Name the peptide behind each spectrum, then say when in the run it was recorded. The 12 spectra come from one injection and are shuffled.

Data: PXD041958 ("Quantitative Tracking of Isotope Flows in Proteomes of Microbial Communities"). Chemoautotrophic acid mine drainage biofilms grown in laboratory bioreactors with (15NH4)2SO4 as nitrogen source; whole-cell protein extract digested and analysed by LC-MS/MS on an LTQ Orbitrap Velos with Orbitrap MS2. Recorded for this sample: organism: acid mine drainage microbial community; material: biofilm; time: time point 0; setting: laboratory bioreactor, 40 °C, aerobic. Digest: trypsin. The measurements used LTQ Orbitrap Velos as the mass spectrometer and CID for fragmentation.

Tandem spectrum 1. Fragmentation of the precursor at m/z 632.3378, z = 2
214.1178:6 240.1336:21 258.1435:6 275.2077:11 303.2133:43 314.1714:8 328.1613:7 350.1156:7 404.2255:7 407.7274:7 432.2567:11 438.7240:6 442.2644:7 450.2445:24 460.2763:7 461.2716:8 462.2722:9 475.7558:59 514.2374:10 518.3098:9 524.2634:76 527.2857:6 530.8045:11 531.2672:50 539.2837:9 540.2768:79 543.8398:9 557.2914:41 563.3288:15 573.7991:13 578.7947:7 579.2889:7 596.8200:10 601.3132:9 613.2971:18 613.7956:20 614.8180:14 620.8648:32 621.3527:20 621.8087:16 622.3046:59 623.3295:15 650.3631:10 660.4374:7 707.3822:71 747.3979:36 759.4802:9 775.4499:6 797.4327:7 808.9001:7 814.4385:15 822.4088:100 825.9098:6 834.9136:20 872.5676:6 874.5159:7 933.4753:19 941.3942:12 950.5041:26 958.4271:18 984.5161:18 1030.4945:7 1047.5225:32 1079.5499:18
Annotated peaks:
mz,ion
450.2445,y4
563.3288,y5
650.3631,y6
707.3822,y7
822.4088,y8
950.5041,y9
475.7558,y9++
1079.5499,y10
540.2768,y10++
596.8200,y11++
314.1714,b3
442.2644,b4
557.2914,b5
933.4753,y9-NH3
531.2672,y10-H2O++
539.2837,b5-H2O
623.3295,p-H2O++
240.1336,int. EK-H2O
258.1435,int. EK
Shortlist:
1. AIEKDGSLGFAR 0.99
tR = 49.2 min

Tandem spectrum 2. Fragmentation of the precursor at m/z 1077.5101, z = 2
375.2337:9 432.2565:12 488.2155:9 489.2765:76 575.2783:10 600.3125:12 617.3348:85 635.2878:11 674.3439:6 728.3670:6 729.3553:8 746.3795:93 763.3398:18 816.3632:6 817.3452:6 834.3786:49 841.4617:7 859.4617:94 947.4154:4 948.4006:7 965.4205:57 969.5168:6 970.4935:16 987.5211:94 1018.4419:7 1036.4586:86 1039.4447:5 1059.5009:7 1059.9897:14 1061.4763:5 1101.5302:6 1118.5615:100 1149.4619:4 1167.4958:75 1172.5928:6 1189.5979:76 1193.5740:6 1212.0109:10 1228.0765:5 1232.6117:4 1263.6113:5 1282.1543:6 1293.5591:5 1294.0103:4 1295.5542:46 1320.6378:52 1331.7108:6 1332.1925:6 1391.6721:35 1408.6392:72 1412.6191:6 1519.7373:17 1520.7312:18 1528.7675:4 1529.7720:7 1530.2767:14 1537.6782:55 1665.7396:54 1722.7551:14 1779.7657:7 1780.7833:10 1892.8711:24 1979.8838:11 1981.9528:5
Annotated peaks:
mz,ion
375.2337,y3
432.2565,y4
489.2765,y5
617.3348,y6
746.3795,y7
859.4617,y8
987.5211,y9
1118.5615,y10
1189.5979,y11
1320.6378,y12
1391.6721,y13
1519.7373,y14
488.2155,b5
635.2878,b6
763.3398,b7
834.3786,b8
965.4205,b9
1036.4586,b10
1167.4958,b11
1295.5542,b12
1408.6392,b13
1537.6782,b14
1665.7396,b15
1722.7551,b16
1779.7657,b17
1892.8711,b18
1979.8838,b19
600.3125,y6-NH3
728.3670,y7-H2O
729.3553,y7-NH3
969.5168,y9-H2O
970.4935,y9-NH3
1101.5302,y10-NH3
816.3632,b8-H2O
817.3452,b8-NH3
947.4154,b9-H2O
948.4006,b9-NH3
1018.4419,b10-H2O
1520.7312,y14 13C
1780.7833,b17 13C
Shortlist:
1. GAMEVFQAMAMQLEQGGLSR 0.99
tR = 114.2 min

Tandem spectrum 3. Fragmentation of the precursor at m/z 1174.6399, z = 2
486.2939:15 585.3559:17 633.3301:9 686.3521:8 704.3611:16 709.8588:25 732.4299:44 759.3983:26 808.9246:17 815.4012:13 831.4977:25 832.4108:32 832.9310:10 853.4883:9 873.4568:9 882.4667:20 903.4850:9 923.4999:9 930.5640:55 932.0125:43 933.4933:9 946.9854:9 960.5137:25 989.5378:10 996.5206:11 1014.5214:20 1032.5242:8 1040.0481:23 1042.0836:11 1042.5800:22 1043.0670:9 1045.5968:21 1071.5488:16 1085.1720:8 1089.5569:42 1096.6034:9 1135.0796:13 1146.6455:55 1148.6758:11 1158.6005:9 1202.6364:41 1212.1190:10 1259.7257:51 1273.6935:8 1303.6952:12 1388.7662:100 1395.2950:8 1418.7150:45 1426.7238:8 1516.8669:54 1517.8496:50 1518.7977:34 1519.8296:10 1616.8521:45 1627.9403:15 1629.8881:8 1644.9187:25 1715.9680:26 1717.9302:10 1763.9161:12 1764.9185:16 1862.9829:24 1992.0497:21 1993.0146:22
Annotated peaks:
mz,ion
486.2939,y4
585.3559,y5
732.4299,y6
831.4977,y7
930.5640,y8
1045.5968,y9
1146.6455,y10
1259.7257,y11
1388.7662,y12
1516.8669,y13
1644.9187,y14
1715.9680,y15
989.5378,y17++
1040.0481,y18++
1096.6034,y19++
633.3301,b6
704.3611,b7
832.4108,b8
960.5137,b9
1089.5569,b10
1202.6364,b11
1303.6952,b12
1418.7150,b13
709.8588,b13++
759.3983,b14++
1616.8521,b15
808.9246,b15++
1763.9161,b16
882.4667,b16++
1862.9829,b17
932.0125,b17++
1992.0497,b18
996.5206,b18++
686.3521,b7-H2O
815.4012,b8-NH3
1071.5488,b10-H2O
873.4568,b16-H2O++
923.4999,b17-NH3++
1764.9185,b16 13C
Shortlist:
1. VGITDFAQKEITDVVFVELPK 0.99
tR = 107.0 min

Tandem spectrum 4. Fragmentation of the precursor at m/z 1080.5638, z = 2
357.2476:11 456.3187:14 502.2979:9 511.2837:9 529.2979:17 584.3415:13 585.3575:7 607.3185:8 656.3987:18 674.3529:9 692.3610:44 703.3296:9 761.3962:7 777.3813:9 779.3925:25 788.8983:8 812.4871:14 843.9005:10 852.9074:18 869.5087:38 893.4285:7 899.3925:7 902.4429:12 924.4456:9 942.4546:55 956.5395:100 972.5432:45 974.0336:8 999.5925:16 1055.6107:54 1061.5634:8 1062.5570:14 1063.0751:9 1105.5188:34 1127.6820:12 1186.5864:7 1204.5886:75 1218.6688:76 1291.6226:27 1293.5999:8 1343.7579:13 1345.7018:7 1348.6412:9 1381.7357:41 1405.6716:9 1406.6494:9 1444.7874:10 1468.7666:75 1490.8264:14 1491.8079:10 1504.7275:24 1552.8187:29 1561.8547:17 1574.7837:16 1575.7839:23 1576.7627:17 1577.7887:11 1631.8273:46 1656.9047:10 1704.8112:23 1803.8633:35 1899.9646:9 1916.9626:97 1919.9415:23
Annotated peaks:
mz,ion
357.2476,y3
456.3187,y4
585.3575,y5
656.3987,y6
812.4871,y8
869.5087,y9
956.5395,y10
1055.6107,y11
1218.6688,y12
1381.7357,y13
1468.7666,y14
1631.8273,y15
529.2979,b5
692.3610,b6
779.3925,b7
942.4546,b8
1105.5188,b9
1204.5886,b10
1291.6226,b11
1348.6412,b12
1405.6716,b13
703.3296,b13++
1504.7275,b14
1575.7839,b15
1704.8112,b16
852.9074,b16++
1803.8633,b17
902.4429,b17++
1916.9626,b18
511.2837,b5-H2O
674.3529,b6-H2O
924.4456,b8-H2O
1186.5864,b10-H2O
843.9005,b16-H2O++
893.4285,b17-H2O++
Shortlist:
1. KGETLYSYYVSGGVAEVLPK 0.99
tR = 83.2 min

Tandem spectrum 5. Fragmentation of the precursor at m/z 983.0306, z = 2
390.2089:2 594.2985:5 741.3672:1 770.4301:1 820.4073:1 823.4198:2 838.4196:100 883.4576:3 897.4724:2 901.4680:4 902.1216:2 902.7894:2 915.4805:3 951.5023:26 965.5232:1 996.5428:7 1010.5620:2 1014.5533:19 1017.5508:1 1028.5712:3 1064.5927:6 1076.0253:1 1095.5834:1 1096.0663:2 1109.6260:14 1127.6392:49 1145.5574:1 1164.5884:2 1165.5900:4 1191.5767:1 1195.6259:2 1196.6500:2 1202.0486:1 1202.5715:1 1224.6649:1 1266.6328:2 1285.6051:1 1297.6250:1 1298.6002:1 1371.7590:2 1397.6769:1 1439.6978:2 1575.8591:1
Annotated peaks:
mz,ion
390.2089,y3
594.2985,y5
741.3672,y6
838.4196,y7
951.5023,y8
1064.5927,y9
1195.6259,y10
1439.6978,y12
770.4301,b7
901.4680,b8
1014.5533,b9
1127.6392,b10
1371.7590,b12
1575.8591,b14
820.4073,y7-H2O
883.4576,b8-H2O
996.5428,b9-H2O
1109.6260,b10-H2O
Shortlist:
1. VLTLVDEMLLPFGFTNR 0.99
tR = 119.3 min

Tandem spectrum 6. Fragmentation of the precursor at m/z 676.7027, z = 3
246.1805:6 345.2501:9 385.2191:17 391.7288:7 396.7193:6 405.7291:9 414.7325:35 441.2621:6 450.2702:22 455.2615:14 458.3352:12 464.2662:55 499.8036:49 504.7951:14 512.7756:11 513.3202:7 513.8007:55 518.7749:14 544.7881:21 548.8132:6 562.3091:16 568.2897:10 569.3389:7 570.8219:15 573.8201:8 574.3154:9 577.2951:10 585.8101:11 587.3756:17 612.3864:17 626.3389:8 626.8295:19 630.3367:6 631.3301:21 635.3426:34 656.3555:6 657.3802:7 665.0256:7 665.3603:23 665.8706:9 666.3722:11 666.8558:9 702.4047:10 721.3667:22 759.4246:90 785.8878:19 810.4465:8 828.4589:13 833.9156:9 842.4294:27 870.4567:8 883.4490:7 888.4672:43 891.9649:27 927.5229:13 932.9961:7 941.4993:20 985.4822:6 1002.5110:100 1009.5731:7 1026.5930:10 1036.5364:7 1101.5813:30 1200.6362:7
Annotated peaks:
mz,ion
246.1805,y2
345.2501,y3
458.3352,y4
587.3756,y5
702.4047,y6
759.4246,y7
888.4672,y8
1002.5110,y9
1101.5813,y10
1200.6362,y11
385.2191,b3
612.3864,b5
828.4589,b7
414.7325,b7++
927.5229,b8
464.2662,b8++
1026.5930,b9
513.8007,b9++
570.8219,b10++
635.3426,b11++
721.3667,b13++
785.8878,b14++
842.4294,b15++
891.9649,b16++
941.4993,b17++
870.4567,y8-H2O
985.4822,y9-NH3
810.4465,b7-H2O
405.7291,b7-H2O++
455.2615,b8-H2O++
1009.5731,b9-NH3
504.7951,b9-H2O++
562.3091,b10-NH3++
626.3389,b11-H2O++
626.8295,b11-NH3++
833.9156,b15-NH3++
883.4490,b16-NH3++
Shortlist:
1. RVEKVTDVVNEGDEIVVK 0.99
tR = 62.6 min

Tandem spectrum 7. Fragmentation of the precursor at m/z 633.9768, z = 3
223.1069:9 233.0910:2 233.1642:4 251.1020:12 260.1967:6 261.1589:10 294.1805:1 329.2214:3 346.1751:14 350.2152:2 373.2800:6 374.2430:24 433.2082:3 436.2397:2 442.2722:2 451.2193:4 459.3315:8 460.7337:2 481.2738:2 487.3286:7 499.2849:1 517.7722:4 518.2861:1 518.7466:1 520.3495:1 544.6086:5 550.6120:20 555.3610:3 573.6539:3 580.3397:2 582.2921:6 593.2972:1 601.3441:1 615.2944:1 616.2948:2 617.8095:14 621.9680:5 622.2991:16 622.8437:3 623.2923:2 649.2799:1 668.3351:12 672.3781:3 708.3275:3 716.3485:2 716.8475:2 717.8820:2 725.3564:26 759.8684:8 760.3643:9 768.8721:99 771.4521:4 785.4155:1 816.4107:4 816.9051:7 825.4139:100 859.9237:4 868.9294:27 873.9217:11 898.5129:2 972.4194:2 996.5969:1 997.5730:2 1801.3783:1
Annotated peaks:
mz,ion
350.2152,y6++
436.2397,y8++
517.7722,y9++
582.2921,y10++
617.8095,y11++
668.3351,y12++
725.3564,y13++
768.8721,y14++
825.4139,y15++
550.6120,y15+++
868.9294,y16++
251.1020,b2
451.2193,b4
716.3485,y13-H2O++
716.8475,y13-NH3++
759.8684,y14-H2O++
760.3643,y14-NH3++
816.4107,y15-H2O++
816.9051,y15-NH3++
859.9237,y16-H2O++
233.0910,b2-H2O
346.1751,b3-H2O
433.2082,b4-H2O
649.2799,b6-NH3
223.1069,a2
Shortlist:
1. YSISNTAEYGDLTRGPR 0.99
tR = 60.4 min

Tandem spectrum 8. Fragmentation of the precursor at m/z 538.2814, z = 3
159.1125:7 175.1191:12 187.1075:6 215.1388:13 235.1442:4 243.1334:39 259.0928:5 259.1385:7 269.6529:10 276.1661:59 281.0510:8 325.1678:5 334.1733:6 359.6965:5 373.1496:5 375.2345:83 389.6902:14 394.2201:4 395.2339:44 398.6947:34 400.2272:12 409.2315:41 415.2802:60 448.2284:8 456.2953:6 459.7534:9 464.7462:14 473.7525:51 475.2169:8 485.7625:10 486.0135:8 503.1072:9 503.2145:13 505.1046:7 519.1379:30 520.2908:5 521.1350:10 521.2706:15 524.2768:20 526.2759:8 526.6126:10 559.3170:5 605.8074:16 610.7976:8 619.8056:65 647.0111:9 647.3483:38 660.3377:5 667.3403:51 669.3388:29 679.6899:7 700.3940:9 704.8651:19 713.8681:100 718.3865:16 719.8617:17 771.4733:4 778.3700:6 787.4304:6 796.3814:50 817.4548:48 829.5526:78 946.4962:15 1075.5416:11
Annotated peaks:
mz,ion
175.1191,y1
276.1661,y2
375.2345,y3
269.6529,y4++
667.3403,y5
334.1733,y5++
796.3814,y6
398.6947,y6++
448.2284,y7++
713.8681,y11++
187.1075,b2
456.2953,b4
718.3865,b6
359.6965,b6++
817.4548,b7
409.2315,b7++
946.4962,b8
473.7525,b8++
1075.5416,b9
619.8056,b10++
669.3388,b11++
719.8617,b12++
259.1385,y2-NH3
520.2908,y4-H2O
521.2706,y4-NH3
325.1678,y5-H2O++
778.3700,y6-H2O
389.6902,y6-H2O++
704.8651,y11-H2O++
400.2272,b7-H2O++
464.7462,b8-H2O++
610.7976,b10-H2O++
660.3377,b11-H2O++
159.1125,a2
259.0928,int. EE
Shortlist:
1. SVLRDFVEEYVTR 0.99
tR = 88.6 min

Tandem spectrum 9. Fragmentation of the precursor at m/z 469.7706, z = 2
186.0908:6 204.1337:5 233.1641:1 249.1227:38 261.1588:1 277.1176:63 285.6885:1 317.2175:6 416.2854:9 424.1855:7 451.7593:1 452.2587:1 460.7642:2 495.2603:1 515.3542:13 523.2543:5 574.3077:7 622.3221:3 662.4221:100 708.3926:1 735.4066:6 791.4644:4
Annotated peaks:
mz,ion
204.1337,y2
317.2175,y3
416.2854,y4
515.3542,y5
662.4221,y6
791.4644,y7
277.1176,b2
424.1855,b3
523.2543,b4
622.3221,b5
735.4066,b6
249.1227,a2
495.2603,a4
460.7642,p-H2O++
Shortlist:
1. FEFVVIGK 0.99
tR = 75.5 min

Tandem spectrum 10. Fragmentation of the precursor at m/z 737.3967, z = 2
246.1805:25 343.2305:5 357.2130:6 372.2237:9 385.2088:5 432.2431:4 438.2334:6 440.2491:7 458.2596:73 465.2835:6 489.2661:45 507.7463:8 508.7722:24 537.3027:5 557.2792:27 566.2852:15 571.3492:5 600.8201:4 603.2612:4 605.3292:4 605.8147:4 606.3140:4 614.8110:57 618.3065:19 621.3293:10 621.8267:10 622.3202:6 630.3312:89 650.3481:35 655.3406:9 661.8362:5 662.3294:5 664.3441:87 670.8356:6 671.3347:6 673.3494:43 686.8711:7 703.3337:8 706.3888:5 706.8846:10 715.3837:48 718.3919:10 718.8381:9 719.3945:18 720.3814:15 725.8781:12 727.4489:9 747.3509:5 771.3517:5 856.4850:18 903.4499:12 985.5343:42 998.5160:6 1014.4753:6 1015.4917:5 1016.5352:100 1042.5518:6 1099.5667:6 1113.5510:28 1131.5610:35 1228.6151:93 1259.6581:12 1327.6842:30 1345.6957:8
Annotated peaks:
mz,ion
246.1805,y2
432.2431,y4
489.2661,y5
618.3065,y6
747.3509,y7
903.4499,y8
1016.5352,y9
508.7722,y9++
1131.5610,y10
566.2852,y10++
1259.6581,y11
630.3312,y11++
686.8711,y12++
343.2305,b3
458.2596,b4
571.3492,b5
727.4489,b6
856.4850,b7
985.5343,b8
1042.5518,b9
1099.5667,b10
1228.6151,b11
614.8110,b11++
1327.6842,b12
664.3441,b12++
357.2130,y3-H2O
998.5160,y9-H2O
1113.5510,y10-H2O
557.2792,y10-H2O++
621.3293,y11-H2O++
440.2491,b4-H2O
655.3406,b12-H2O++
621.8267,y11-H2O++ 13C
Shortlist:
1. TIKDIREEGGEVK 0.99
tR = 39.8 min

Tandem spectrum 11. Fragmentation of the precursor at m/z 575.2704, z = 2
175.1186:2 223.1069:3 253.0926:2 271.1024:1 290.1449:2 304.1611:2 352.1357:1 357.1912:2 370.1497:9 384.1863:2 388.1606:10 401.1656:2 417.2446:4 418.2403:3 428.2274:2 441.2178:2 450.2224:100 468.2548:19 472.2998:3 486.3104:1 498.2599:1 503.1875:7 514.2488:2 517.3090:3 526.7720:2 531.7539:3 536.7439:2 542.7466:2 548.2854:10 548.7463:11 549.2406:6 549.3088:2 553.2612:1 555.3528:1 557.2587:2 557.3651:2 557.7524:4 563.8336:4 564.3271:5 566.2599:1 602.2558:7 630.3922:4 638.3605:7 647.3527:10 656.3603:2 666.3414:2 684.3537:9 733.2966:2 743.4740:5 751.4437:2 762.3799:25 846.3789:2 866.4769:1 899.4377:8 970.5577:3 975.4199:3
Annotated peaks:
mz,ion
175.1186,y1
304.1611,y2
417.2446,y3
548.2854,y4
647.3527,y5
762.3799,y6
899.4377,y7
450.2224,y7++
531.7539,y8++
388.1606,b3
503.1875,b4
602.2558,b5
733.2966,b6
846.3789,b7
975.4199,b8
441.2178,y7-H2O++
370.1497,b3-H2O
223.1069,a2
566.2599,p-H2O++
253.0926,int. HD
Shortlist:
1. SYHDVMLER 0.99
tR = 46.5 min

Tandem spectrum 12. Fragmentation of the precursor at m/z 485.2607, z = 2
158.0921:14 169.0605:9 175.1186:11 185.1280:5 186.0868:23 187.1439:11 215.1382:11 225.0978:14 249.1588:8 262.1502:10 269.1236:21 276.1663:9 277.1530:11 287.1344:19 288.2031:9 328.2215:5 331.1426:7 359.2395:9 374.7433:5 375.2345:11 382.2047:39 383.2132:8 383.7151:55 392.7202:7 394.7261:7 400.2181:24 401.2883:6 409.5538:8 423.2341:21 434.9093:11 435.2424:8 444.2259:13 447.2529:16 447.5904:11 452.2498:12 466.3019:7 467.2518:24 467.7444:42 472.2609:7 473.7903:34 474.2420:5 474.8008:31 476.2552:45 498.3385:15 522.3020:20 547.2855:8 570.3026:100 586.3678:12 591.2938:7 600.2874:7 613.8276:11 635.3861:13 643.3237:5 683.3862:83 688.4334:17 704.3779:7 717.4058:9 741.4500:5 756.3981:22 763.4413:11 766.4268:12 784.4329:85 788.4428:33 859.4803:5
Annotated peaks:
mz,ion
175.1186,y1
276.1663,y2
423.2341,y3
570.3026,y4
683.3862,y5
784.4329,y6
392.7202,y6++
186.0868,b2
287.1344,b3
400.2181,b4
547.2855,b5
766.4268,y6-H2O
383.7151,y6-H2O++
169.0605,b2-NH3
269.1236,b3-H2O
382.2047,b4-H2O
158.0921,a2
476.2552,p-H2O++
187.1439,int. TI-CO
215.1382,int. TI
Shortlist:
1. NATIFFTR 0.99
tR = 65.9 min